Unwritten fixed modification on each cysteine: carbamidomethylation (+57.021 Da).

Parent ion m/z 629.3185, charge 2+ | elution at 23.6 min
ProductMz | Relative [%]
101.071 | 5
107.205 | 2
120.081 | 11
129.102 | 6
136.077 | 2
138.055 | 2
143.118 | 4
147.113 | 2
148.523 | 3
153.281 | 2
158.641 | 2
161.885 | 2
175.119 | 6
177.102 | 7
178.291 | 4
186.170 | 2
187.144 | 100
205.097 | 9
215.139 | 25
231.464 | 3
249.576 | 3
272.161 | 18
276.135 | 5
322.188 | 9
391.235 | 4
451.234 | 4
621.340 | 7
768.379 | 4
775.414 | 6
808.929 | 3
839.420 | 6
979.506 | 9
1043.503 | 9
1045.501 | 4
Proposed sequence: TLGFAM(ox)GIEFR, 99%
Modified residues: oxidation on M6 | Monoisotopic mass: 1256.6223 Da | Error: +0.1 ppm | Explained intensity: 81% | Backbone bonds with an ion: 8 of 10 | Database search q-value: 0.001 | Source protein: FACT complex subunit SPT16 (supt16h, Q9W603) | Protein positions: 348-358 | Species: Xenopus laevis | Measured neutral mass: 1256.622 Da | Residues whose order the peaks leave open: T1-L2, G7-I8
Fragment ions: a2+ (187.144), b2+ (215.139), b3+ (272.161), imm. F (120.081), y2+ (322.188), y9+ (1043.503), y9-CH4SO+ (979.506), int GF (205.097), int GF-CO (177.102), y5+ (621.340), y7+ (839.420), y1+ (175.119), y7-CH4SO+ (775.414), int GFA (276.135), y3+ (451.234), y6+ (768.379)

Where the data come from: Species sampled: Xenopus laevis. Sample details: material: egg extract replicating chromatin; fraction: band 05. Digestion protease: trypsin. The data come from Orbitrap Fusion Lumos.